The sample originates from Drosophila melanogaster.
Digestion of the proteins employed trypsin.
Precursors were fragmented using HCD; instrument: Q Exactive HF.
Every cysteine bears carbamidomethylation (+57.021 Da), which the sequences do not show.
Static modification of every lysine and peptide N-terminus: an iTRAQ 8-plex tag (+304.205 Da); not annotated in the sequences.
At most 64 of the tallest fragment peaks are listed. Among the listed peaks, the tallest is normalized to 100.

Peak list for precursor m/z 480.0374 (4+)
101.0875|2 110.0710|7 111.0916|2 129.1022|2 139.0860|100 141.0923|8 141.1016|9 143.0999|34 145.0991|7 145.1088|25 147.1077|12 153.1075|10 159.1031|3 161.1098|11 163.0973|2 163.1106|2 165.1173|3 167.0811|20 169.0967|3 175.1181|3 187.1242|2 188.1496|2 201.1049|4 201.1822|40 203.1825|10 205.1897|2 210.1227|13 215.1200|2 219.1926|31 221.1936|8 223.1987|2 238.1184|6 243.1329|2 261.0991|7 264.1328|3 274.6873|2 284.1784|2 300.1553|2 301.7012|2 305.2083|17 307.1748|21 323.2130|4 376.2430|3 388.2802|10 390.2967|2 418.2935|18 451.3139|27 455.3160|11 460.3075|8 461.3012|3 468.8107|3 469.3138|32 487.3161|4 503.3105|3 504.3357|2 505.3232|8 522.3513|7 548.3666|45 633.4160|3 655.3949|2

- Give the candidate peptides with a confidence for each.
  LSKPAS(ph)PPK (98%)

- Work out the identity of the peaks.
  274.6873: y2++; 305.2083: cleaved tag; 323.2130: y3++; 390.2967: a1; 418.2935: b1; 451.3139: y1; 460.3075: b3-H2O++; 469.3138: b3++; 487.3161: b2-H2O; 505.3232: b2; 548.3666: y2

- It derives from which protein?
  Ribosomal L1 domain-containing protein CG13096 (CG13096, Q9VLK2), residues 214 to 222.